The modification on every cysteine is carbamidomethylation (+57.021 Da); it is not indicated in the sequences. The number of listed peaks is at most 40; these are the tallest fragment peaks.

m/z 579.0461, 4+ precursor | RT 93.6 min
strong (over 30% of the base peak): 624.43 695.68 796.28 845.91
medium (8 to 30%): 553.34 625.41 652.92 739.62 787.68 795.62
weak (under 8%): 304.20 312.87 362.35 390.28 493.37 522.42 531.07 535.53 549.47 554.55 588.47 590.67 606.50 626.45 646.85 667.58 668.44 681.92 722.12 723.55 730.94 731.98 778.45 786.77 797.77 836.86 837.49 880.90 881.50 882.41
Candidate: DNEWGYSRRVVDLVAYTAAK (99%)
Mods: none
Molecular formula: C103H157N29O32
Precursor error: +0.2 ppm
Share of listed intensity explained: 64%
Bond coverage: 7 of 19
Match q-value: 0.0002
From protein: Glyceraldehyde-3-phosphate dehydrogenase 1 (tdh1, P78958)
Residues: 315-334
Organism: Schizosaccharomyces pombe
Residues whose order the peaks leave open: D1-N2, E3-V11, T17-K20
Peak assignments: 390.28 y4 | 553.34 y5 | 624.43 y6 | 625.41 y6 iso1 | 681.92 b11++ | 695.68 y18+++ | 723.55 y7 | 739.62 b12++ | 796.28 b13++ | 845.91 b14++

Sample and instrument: The sample comes from Schizosaccharomyces pombe OY26. The sample: strain: oy26; material: whole cell lysate; extract: in-gel digest with AspN. Protein digestion was performed with Asp-N. Measured on LTQ Orbitrap Elite (CID). MS2 resolution: low (0.5 m/z tolerance).